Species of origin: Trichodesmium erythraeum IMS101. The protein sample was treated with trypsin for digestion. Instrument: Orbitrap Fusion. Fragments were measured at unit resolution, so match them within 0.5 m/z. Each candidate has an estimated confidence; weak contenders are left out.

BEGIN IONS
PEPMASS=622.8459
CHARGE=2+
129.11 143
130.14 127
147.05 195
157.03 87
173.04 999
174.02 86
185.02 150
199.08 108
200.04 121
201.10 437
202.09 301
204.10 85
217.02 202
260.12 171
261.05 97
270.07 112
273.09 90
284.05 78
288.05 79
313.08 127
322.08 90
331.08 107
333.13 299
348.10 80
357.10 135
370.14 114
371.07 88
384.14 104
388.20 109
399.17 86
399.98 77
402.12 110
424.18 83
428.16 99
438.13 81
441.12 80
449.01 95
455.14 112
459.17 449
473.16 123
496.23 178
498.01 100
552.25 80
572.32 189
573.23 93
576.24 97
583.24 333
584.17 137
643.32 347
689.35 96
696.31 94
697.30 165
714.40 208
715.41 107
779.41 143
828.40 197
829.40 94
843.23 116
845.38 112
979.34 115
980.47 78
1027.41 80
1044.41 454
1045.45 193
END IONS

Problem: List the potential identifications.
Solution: SLSENAALAQIK, 0.99

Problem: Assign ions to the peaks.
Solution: 129.11 is y1-18; 147.05 is y1; 173.04 is a2; 201.10 is b2; 260.12 is y2 or a3; 270.07 is b3-18; 288.05 is b3; 370.14 is y3-18; 388.20 is y3; 399.17 is b4-18; 441.12 is y4-18; 459.17 is y4; 572.32 is y5; 573.23 is y5 iso1; 643.32 is y6; 714.40 is y7; 715.41 is y7 iso1; 828.40 is y8; 829.40 is y8 iso1; 1044.41 is y10; 1045.45 is y10 iso1

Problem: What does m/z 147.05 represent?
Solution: Peak at m/z 147.05, assigned y1: the last residue (K), charge 1+.

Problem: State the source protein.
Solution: Glycine dehydrogenase (decarboxylating) (gcvP, Q10UY1), residues 76 to 87.

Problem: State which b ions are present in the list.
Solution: b2 and b3.

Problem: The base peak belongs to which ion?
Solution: m/z 173.04: a2, the first 2 residues (SL), charge 1+, minus CO.